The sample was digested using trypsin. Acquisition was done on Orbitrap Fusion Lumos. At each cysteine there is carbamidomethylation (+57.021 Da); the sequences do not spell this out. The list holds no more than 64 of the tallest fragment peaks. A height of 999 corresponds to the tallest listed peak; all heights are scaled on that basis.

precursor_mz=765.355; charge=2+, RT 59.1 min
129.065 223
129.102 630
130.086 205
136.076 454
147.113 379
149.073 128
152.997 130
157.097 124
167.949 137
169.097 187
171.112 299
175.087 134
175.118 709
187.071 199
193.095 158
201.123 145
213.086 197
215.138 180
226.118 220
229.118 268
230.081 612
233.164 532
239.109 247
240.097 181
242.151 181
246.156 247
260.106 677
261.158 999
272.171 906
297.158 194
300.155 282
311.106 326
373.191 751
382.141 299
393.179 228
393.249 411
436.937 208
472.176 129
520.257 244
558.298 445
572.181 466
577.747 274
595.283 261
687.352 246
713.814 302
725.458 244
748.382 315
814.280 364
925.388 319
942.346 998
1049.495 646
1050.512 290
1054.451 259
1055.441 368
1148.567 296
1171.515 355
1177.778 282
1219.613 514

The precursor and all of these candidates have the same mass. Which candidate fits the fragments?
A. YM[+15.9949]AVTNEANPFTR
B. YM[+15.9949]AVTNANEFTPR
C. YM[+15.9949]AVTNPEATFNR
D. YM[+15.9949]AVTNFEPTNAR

D, namely YM[+15.9949]AVTNFEPTNAR. b and y ion matches: 6 for A, 7 for B, 6 for C and 9 for D.

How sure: firm
Peak assignments: y1 = 175.118, y2 = 246.156, y5 = 558.298, y6 = 687.352, y9 = 1049.495, y10 = 1148.567, y11 = 1219.613, b2 = 311.106, b3 = 382.141, Y immonium = 136.076